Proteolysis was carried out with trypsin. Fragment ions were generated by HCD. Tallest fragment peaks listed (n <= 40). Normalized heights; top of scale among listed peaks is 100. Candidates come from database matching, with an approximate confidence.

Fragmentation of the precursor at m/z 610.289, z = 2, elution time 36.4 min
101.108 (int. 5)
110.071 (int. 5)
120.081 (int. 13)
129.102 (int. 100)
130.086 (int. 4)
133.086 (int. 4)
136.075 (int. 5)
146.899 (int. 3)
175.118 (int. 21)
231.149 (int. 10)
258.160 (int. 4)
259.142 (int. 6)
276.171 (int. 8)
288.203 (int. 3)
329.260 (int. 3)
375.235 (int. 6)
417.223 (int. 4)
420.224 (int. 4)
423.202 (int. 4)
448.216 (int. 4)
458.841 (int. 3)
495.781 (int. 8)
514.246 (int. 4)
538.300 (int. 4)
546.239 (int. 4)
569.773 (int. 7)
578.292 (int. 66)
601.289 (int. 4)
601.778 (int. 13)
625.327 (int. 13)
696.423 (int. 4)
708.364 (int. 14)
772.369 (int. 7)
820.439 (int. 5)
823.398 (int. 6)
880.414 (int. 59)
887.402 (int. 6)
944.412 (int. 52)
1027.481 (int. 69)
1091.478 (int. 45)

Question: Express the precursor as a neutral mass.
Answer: It comes to 1218.563 Da, via (m/z − 1.00728) × 2.

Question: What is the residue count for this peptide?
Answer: Residues: 10.

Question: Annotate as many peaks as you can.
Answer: y1 (175.118) | y2 (288.203) | y3 (375.235) | y4 (538.300) | y5 (625.327) | y6 (772.369) | y7 (887.402) | y8 (944.412) | y9 (1091.478) | y9 2+ (546.239) | b2 (276.171) | b4 (448.216) | y6-CH4SO (708.364) | y7-CH4SO (823.398) | y8-CH4SO (880.414) | y9-CH4SO (1027.481) | y9-CH4SO 2+ (514.246) | b2-H2O (258.160) | b2-NH3 (259.142) | a1 (101.108) | a4 (420.224) | prec-CH4SO 2+ (578.292) | prec-H2O 2+ (601.289) | prec-NH3 2+ (601.778) | imm F (120.081) | imm Y (136.075)

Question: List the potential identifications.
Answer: KFGDM[Oxidation]SYSIR, probability 0.90

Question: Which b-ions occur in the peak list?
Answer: b2 and b4.

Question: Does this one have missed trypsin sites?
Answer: No cut occurred after K1, so the count is 1.